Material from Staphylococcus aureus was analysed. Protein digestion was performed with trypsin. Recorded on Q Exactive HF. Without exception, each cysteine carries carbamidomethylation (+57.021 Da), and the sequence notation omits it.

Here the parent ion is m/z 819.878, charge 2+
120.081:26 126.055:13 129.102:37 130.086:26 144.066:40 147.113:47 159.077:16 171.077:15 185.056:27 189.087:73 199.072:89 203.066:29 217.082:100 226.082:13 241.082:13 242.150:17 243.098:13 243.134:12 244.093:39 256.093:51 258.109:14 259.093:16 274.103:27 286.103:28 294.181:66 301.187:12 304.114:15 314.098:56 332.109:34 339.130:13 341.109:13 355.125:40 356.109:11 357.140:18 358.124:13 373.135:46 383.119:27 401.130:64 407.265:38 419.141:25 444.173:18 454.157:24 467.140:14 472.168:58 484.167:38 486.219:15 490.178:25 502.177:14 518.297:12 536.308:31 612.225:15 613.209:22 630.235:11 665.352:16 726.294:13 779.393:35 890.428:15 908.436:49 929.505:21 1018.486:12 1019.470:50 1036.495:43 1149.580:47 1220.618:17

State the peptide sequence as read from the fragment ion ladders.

Charge 2+ and m/z 819.878 put the neutral mass of the precursor at 1637.741 Da.

y ions, from the C-terminus, starting at water plus a proton (19.018):
y1 147.113: +128.095 = K
y2 294.181: +147.068 = F
y3 407.265: +113.084 = L/I
y4 536.308: +129.043 = E
y5 665.352: +129.044 = E
y6 779.393: +114.041 = N
y7 908.436: +129.043 = E
y8 1036.495: +128.059 = Q
y9 1149.580: +113.085 = L/I
y10 1220.618: +71.038 = A
Last y ion to MH+: 418.13 = a gap (residues unknown)

b ions: N-terminus first, starting mass one proton (1.007):
b2 217.082: +216.075 = tentatively D + T, or E + S, order unknown
b3 332.109: +115.027 = D
b4 419.141: +87.032 = S
b5 490.178: +71.037 = A

From these steps alone: [216.075]DSALQENEELFK. Read L as L or I.

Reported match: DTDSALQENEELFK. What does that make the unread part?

216.075 = DT (calculated 216.075)
Calculated mass 1637.742 Da; observed 1637.741 Da.

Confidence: near certain
Labelled peaks: 120.081 imm(F) | 129.102 y1-H2O | 130.086 y1-NH3 | 147.113 y1 | 159.077 internal SA | 185.056 internal DS-H2O | 189.087 a2 | 199.072 b2-H2O | 203.066 internal DS | 217.082 b2 | 226.082 internal EN-H2O | 241.082 internal EE-H2O | 242.150 internal LQ | 243.134 internal EL | 244.093 internal EN | 256.093 internal DSA-H2O | 258.109 internal QE | 259.093 internal EE | 274.103 internal DSA | 294.181 y2 | 304.114 a3 | 314.098 b3-H2O | 332.109 b3 | 355.125 internal ENE-H2O | 373.135 internal ENE | 401.130 b4-H2O | 407.265 y3 | 419.141 b4 | 472.168 b5-H2O | 486.219 internal NEEL | 490.178 b5 | 502.177 internal ENEE | 518.297 y4-H2O | 536.308 y4 | 665.352 y5 | 779.393 y6 | 890.428 y7-H2O | 908.436 y7 | 1018.486 y8-H2O | 1019.470 y8-NH3 | 1036.495 y8 | 1149.580 y9 | 1220.618 y10